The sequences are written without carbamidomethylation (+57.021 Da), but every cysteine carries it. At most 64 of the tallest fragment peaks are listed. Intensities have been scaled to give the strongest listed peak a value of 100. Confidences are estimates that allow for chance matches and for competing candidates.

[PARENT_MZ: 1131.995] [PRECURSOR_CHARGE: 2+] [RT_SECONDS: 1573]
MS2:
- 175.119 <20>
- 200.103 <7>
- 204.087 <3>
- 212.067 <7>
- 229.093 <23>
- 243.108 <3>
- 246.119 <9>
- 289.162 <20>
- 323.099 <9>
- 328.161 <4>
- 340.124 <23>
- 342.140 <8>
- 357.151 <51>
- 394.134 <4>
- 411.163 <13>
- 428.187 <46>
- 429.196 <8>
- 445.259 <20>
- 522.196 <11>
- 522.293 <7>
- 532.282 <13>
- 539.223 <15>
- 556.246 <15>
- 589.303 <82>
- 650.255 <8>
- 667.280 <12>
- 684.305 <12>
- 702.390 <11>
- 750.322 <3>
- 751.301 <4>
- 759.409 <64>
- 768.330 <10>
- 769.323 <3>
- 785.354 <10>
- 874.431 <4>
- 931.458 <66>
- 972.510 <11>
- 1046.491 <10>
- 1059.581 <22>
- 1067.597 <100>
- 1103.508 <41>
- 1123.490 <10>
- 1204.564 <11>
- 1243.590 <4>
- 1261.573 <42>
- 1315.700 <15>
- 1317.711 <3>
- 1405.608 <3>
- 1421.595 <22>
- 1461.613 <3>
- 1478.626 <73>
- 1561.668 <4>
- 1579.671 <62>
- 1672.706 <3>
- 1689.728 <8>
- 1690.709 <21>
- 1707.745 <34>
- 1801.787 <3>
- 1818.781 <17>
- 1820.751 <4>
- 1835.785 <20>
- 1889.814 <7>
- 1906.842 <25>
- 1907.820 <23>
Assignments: 175.119 = y1, 200.103 = QA internal, 212.067 = b2-NH3, 229.093 = b2, 243.108 = NQ internal, 289.162 = y2, 328.161 = QAQ internal, 340.124 = b3-NH3, 357.151 = b3, 411.163 = b4-NH3, 428.187 = b4, 532.282 = y5, 539.223 = b5-NH3, 556.246 = b5, 589.303 = y6, 667.280 = b6-NH3, 684.305 = b6, 702.390 = y7, 759.409 = y8, 768.330 = b7-NH3, 785.354 = b7, 874.431 = y9, 931.458 = y10, 1046.491 = y11, 1103.508 = y12, 1204.564 = y13, 1261.573 = y14, 1421.595 = y15, 1461.613 = y16-NH3, 1478.626 = y16, 1561.668 = y17-H2O, 1579.671 = y17, 1689.728 = y18-H2O, 1690.709 = y18-NH3, 1707.745 = y18, 1818.781 = y19-NH3, 1835.785 = y19, 1889.814 = y20-NH3, 1906.842 = y20
Peptide call: NNQAQQTGCGTGDGDGIGSGVNR, very strong
Modifications: only the fixed ones
Calculated monoisotopic mass: 2261.9679 Da
Share of listed intensity explained: 76%
Bonds covered: 19 of 22
Observed mass: 2261.975 Da
Order taken from the database: S19-V21

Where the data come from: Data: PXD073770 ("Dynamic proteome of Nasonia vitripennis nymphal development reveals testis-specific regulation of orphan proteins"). Taxon: Nasonia vitripennis. The protease here was trypsin. MS used: Q Exactive HF.